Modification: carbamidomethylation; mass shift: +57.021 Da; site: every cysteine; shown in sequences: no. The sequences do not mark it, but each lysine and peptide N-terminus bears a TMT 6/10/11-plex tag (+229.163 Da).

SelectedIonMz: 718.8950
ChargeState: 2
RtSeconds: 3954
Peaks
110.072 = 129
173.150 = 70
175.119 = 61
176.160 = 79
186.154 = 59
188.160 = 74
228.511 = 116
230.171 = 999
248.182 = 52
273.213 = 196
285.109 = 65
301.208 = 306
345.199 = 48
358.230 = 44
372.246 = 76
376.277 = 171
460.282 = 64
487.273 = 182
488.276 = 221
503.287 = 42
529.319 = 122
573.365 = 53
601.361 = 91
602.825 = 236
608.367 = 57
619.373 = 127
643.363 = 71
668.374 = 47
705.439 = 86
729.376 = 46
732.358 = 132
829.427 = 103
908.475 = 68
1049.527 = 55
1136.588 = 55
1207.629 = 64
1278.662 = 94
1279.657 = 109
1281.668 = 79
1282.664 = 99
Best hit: AIDNADMTK
Probability correct: 98%
Modifications: only the fixed ones; Bonds covered: 5 of 8; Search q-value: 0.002; Species: Saccharomyces cerevisiae; Order not fixed by the main ion series: I2-D3, A5-D6, M7-T8
Fragment ions:
* 230.171 = whole tag
* 273.213 = a1
* 301.208 = b1
* 376.277 = y1
* 529.319 = b3
* 608.367 = y3
* 643.363 = b4
* 829.427 = b6
* 908.475 = y6
* 1136.588 = y8

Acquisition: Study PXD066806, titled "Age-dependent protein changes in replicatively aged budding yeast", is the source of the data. Source organism: Saccharomyces cerevisiae. Sample conditions: strain: BY4743 (diploid); material: isolated nuclei. The digest was prepared with trypsin. The data come from Q Exactive.